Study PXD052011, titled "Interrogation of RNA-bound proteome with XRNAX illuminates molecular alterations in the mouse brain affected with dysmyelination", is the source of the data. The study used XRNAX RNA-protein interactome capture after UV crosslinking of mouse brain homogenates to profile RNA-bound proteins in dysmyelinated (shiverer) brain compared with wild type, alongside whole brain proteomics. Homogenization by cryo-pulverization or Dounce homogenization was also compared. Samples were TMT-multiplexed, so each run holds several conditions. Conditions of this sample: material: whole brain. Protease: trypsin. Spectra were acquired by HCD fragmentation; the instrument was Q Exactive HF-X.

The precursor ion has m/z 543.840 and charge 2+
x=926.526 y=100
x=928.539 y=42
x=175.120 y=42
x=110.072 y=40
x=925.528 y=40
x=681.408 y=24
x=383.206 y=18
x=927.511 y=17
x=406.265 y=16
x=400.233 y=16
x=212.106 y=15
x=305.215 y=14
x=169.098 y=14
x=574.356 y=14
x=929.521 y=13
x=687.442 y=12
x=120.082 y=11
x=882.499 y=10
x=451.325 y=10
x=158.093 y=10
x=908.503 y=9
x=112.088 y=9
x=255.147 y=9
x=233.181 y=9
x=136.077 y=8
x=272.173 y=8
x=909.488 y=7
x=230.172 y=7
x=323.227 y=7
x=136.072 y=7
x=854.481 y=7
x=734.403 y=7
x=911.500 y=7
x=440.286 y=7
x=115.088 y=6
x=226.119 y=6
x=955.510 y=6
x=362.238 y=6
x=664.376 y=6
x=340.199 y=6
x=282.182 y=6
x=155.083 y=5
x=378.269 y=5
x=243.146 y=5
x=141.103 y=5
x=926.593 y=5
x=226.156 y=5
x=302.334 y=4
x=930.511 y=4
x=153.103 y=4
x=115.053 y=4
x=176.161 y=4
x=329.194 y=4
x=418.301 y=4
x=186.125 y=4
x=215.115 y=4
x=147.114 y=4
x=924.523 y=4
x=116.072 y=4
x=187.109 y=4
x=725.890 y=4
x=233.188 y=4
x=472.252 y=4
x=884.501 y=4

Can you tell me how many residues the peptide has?
Residue count: 8.

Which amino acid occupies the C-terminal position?
Arginine, symbol R.

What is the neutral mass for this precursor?
It comes to 1085.665 Da, via (m/z − 1.00728) × 2.

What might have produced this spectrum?
[TMTpro]-TPALPAGR
Probability correct: 90%

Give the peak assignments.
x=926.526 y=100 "?"
x=928.539 y=42 "?"
x=175.120 y=42 "y1"
x=110.072 y=40 "?"
x=925.528 y=40 "?"
x=681.408 y=24 "y7"
x=383.206 y=18 "y4-NH3"
x=927.511 y=17 "?"
x=406.265 y=16 "b1"
x=400.233 y=16 "y4"
x=212.106 y=15 "?"
x=305.215 y=14 "tag ion"
x=169.098 y=14 "?"
x=574.356 y=14 "b3"
x=929.521 y=13 "?"
x=687.442 y=12 "b4"
x=120.082 y=11 "?"
x=882.499 y=10 "?"
x=451.325 y=10 "?"
x=158.093 y=10 "y1-NH3"
x=908.503 y=9 "?"
x=112.088 y=9 "imm(R-NH3)"
x=255.147 y=9 "?"
x=233.181 y=9 "?"
x=136.077 y=8 "?"
x=272.173 y=8 "?"
x=909.488 y=7 "?"
x=230.172 y=7 "?"
x=323.227 y=7 "?"
x=136.072 y=7 "?"
x=854.481 y=7 "?"
x=734.403 y=7 "?"
x=911.500 y=7 "?"
x=440.286 y=7 "?"
x=115.088 y=6 "?"
x=226.119 y=6 "int. PAG"
x=955.510 y=6 "?"
x=362.238 y=6 "?"
x=664.376 y=6 "y7-NH3"
x=340.199 y=6 "?"
x=282.182 y=6 "int. PAL"
x=155.083 y=5 "?"
x=378.269 y=5 "a1"
x=243.146 y=5 "?"
x=141.103 y=5 "?"
x=926.593 y=5 "?"
x=226.156 y=5 "?"
x=302.334 y=4 "?"
x=930.511 y=4 "?"
x=153.103 y=4 "?"
x=115.053 y=4 "?"
x=176.161 y=4 "?"
x=329.194 y=4 "?"
x=418.301 y=4 "?"
x=186.125 y=4 "?"
x=215.115 y=4 "y2-NH3"
x=147.114 y=4 "?"
x=924.523 y=4 "?"
x=116.072 y=4 "?"
x=187.109 y=4 "?"
x=725.890 y=4 "?"
x=233.188 y=4 "?"
x=472.252 y=4 "?"
x=884.501 y=4 "?"

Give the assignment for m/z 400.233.
mz=400.233; ion=y4; description=the last 4 residues (PAGR), charge 1+

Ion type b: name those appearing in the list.
b1, b3 and b4.